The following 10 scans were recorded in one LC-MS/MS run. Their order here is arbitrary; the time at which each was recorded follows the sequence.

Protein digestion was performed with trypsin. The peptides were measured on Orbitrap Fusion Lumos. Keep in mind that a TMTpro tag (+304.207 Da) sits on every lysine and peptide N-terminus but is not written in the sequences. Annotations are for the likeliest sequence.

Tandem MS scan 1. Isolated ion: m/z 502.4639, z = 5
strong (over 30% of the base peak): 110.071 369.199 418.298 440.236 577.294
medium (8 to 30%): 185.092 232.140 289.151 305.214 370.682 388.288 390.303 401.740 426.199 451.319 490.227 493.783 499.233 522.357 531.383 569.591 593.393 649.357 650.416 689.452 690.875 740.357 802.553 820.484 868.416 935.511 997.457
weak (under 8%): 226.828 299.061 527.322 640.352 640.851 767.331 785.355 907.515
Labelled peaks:
418.298 → b1
440.236 → y4
577.294 → y5
110.071 → imm H
369.199 → y3
305.214 → intact tag
531.383 → b2
390.303 → a1
490.227 → y8-H2O++
740.357 → y6
499.233 → y8++
649.357 → b9++
289.151 → y5++
997.457 → y8
569.591 → y14+++
690.875 → b10-H2O++
426.199 → y7-NH3++
232.140 → y2
868.416 → y7
370.682 → y6++
689.452 → b4
785.355 → y13++
640.851 → b9-H2O++ 13C
640.352 → b9-H2O++
527.322 → b7++
Match: LLTGIHNEDTIEQYHAHGR (0.99)
Recorded at 53.9 min

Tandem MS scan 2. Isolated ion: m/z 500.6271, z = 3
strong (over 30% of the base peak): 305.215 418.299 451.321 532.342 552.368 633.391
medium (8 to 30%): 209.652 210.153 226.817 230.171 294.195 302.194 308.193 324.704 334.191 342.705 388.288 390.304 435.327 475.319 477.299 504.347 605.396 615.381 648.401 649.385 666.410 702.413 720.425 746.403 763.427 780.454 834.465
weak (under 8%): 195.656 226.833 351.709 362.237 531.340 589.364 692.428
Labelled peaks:
451.321 → y1
532.342 → b2
418.299 → b1
552.368 → y2
633.391 → b3
305.215 → intact tag
615.381 → b3-H2O
720.425 → b4
666.410 → y3
702.413 → b4-H2O
834.465 → b5
649.385 → y3-NH3
390.304 → a1
605.396 → a3
763.427 → y4-NH3
324.704 → y3-H2O++
648.401 → y3-H2O
504.347 → a2
780.454 → y4
692.428 → a4
Match: LNTSNNTK (0.99)
Recorded at 40.9 min

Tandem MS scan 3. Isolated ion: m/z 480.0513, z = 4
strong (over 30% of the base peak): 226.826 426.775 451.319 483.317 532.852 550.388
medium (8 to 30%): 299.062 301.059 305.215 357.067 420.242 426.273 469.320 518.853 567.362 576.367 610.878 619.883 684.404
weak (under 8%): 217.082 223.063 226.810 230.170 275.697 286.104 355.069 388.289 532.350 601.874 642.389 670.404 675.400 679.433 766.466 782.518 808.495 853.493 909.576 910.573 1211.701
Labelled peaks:
483.317 → b3++
451.319 → y1
426.775 → b2++
532.852 → b4++
550.388 → y2
610.878 → b6-H2O++
684.404 → b7++
576.367 → b5++
567.362 → b5-H2O++
619.883 → b6++
420.242 → b1
305.215 → intact tag
275.697 → y2++
675.400 → b7-H2O++
679.433 → y3
217.082 → internal SE
766.466 → y4
853.493 → y5
Match: DKLVSSEVK (0.99)
Recorded at 53.6 min

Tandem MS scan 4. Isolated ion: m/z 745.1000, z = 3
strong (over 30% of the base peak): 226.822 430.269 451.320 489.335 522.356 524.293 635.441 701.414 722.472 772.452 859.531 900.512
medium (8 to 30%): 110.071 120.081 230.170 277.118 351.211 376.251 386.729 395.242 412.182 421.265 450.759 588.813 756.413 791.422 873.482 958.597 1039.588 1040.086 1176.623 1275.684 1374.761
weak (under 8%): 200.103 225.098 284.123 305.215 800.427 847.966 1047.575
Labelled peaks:
489.335 → b2
722.472 → y4
900.512 → b6
859.531 → y5
522.356 → y2
701.414 → b4
451.320 → y1
635.441 → y3
430.269 → y5++
772.452 → b5
110.071 → imm H
376.251 → b1
1176.623 → b8
277.118 → internal FE
1374.761 → b10
1275.684 → b9
412.182 → internal PDAQ
958.597 → y6
120.081 → imm F
421.265 → y5-H2O++
756.413 → b11++
791.422 → b12-NH3++
305.215 → intact tag
225.098 → internal HS
284.123 → internal PDA
200.103 → internal AQ
1047.575 → b7
Match: ALPDAQFEVVHSLAK (0.99)
Recorded at 76.5 min

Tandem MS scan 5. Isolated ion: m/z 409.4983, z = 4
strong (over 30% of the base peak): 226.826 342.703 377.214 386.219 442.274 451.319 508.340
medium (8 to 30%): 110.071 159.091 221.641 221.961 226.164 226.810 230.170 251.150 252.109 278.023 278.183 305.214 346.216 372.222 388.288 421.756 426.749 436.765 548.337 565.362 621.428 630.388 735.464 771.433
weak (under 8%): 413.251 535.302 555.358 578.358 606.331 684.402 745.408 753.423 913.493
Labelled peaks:
377.214 → b4-H2O++
386.219 → b4++
451.319 → y1
342.703 → b3++
442.274 → b1
305.214 → intact tag
110.071 → imm H
426.749 → b5-H2O++
565.362 → y2
548.337 → y2-NH3
278.183 → b2++
771.433 → b4
226.164 → y1++
221.641 → b1++
753.423 → b4-H2O
684.402 → b3
555.358 → b2
Match: HLESVVTNK (0.99)
Recorded at 50.0 min

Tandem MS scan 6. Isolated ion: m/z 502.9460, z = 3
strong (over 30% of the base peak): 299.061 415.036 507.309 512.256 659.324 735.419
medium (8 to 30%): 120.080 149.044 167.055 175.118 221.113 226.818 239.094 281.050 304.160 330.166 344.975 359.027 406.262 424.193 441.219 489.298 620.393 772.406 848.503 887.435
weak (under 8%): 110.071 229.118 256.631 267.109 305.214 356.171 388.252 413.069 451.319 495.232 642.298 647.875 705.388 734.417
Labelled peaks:
735.419 → b4
512.256 → y4
659.324 → y5
507.309 → b2
120.080 → imm F
441.219 → y3
772.406 → y6
406.262 → b1
887.435 → y7
489.298 → b2-H2O
848.503 → b5
175.118 → y1
330.166 → y5++
304.160 → y2
620.393 → b3
221.113 → y3++
424.193 → y3-NH3
256.631 → y4++
110.071 → imm H
495.232 → y4-NH3
356.171 → internal FAH
642.298 → y5-NH3
267.109 → internal HE
229.118 → internal LD
305.214 → intact tag
Match: TTLDLFAHER (0.99)
Recorded at 64.7 min

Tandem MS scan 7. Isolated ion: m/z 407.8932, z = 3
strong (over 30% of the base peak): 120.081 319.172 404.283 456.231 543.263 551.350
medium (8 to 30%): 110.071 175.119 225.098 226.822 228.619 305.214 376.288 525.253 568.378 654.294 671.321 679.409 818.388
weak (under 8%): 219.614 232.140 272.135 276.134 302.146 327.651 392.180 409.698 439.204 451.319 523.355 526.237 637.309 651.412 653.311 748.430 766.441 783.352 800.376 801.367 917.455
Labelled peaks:
404.283 → b1
543.263 → y5
319.172 → y3
120.081 → imm F
551.350 → b2
456.231 → y4
110.071 → imm H
818.388 → y7
376.288 → a1
305.214 → intact tag
654.294 → y6-NH3
228.619 → y4++
671.321 → y6
225.098 → internal SH
679.409 → b3
175.119 → y1
525.253 → y5-H2O
523.355 → a2
232.140 → y2
766.441 → b4
801.367 → y7-NH3
272.135 → y5++
439.204 → y4-NH3
219.614 → y4-H2O++
653.311 → y6-H2O
302.146 → y3-NH3
327.651 → y6-NH3++
409.698 → y7++
800.376 → y7-H2O
748.430 → b4-H2O
276.134 → internal FQ
526.237 → y5-NH3
651.412 → a3
Match: VFQSHSGR (0.99)
Recorded at 34.5 min

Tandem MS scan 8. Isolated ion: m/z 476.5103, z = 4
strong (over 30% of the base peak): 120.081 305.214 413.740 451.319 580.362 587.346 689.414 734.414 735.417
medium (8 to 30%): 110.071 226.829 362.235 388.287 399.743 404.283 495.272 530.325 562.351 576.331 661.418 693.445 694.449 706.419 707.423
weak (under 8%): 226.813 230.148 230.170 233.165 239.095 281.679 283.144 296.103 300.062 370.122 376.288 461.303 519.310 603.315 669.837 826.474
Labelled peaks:
451.319 → y1
120.081 → imm F
413.740 → b5++
689.414 → b4
305.214 → intact tag
110.071 → imm H
495.272 → b6++
576.331 → b3
661.418 → a4
404.283 → b1
519.310 → b2
669.837 → b9++
603.315 → b8-H2O++
826.474 → b5
376.288 → a1
Match: VDGLHYFSDNK (0.99)
Recorded at 63.5 min

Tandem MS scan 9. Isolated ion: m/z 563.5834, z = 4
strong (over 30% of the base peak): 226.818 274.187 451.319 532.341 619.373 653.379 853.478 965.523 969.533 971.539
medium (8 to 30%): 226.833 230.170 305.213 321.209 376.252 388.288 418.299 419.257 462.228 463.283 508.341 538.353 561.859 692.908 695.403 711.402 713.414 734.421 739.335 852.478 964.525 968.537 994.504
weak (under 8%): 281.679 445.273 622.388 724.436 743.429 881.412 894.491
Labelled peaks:
653.379 → y3
619.373 → b6++
451.319 → y1
538.353 → y2
695.403 → internal KDF
561.859 → b5++
463.283 → b2
305.213 → intact tag
734.421 → b8-H2O++
692.908 → b7++
376.252 → b1
743.429 → b8++
445.273 → b2-H2O
Match: ASVQKDFTIDSK (0.99)
Recorded at 61.0 min

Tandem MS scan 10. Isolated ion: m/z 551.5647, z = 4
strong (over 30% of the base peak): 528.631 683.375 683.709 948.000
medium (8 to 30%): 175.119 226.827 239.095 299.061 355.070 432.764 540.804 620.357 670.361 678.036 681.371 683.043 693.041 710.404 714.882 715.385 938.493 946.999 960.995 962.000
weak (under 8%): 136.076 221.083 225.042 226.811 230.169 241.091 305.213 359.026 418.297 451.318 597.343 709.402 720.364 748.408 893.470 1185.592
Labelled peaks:
528.631 → y10+++
620.357 → b3
432.764 → y4++
670.361 → b9++
175.119 → y1
540.804 → y6++
597.343 → y7++
136.076 → imm Y
893.470 → y12++
418.297 → b1
305.213 → intact tag
748.408 → y9-NH3++
Match: LSDAYRITDKQER (0.99)
Recorded at 53.0 min